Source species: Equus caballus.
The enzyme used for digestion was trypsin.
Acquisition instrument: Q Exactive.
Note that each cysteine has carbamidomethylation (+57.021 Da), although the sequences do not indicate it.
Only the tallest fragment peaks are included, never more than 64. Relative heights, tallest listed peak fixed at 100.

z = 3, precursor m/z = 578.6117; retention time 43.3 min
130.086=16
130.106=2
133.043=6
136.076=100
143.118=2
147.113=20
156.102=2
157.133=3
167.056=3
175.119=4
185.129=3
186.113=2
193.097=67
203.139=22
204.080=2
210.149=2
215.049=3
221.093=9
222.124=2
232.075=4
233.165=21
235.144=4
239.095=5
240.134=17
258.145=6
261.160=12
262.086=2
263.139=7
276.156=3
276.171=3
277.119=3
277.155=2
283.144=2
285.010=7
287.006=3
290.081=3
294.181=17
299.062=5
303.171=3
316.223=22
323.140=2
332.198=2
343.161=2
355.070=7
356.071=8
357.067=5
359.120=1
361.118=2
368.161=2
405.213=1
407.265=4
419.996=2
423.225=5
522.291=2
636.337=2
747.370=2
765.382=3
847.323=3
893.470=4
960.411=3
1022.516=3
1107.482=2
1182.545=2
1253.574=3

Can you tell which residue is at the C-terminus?
Lysine, i.e. K.

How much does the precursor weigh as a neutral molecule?
Evaluating 3 × (m/z − 1.00728) gives 1732.813 Da.

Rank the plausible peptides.
GYFLACEKENDLFK
Certainty: confident, 99%

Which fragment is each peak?
136.076 imm. Y, 193.097 a2+, 233.165 FL-CO internal, 147.113 y1+, 294.181 y2+, 240.134 EK-H2O internal, 130.086 y1-NH3+, 261.160 FL internal, 221.093 b2+, 258.145 EK internal, 133.043 imm. C(cam), 407.265 y3+, 893.470 y7+, 232.075 AC internal, 765.382 y6+, 157.133 LA-CO internal, 276.171 y2-H2O+, 185.129 LA internal, 1022.516 y8+, 290.081 CE internal, 1253.574 y10+, 332.198 FLA internal, 277.155 y2-NH3+, 636.337 y5+, 1182.545 y9+, 522.291 y4+, 262.086 CE-CO internal, 747.370 y6-H2O+, 361.118 ACE internal, 204.080 AC-CO internal, 368.161 b3+, 343.161 NDL internal, 359.120 END internal

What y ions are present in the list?
y1, y2, y3, y4, y5, y6, y7, y8, y9 and y10.

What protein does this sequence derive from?
Interleukin-18 (IL18, Q9XSQ7), residues 158 to 171; number of other genes with the same peptide: 1.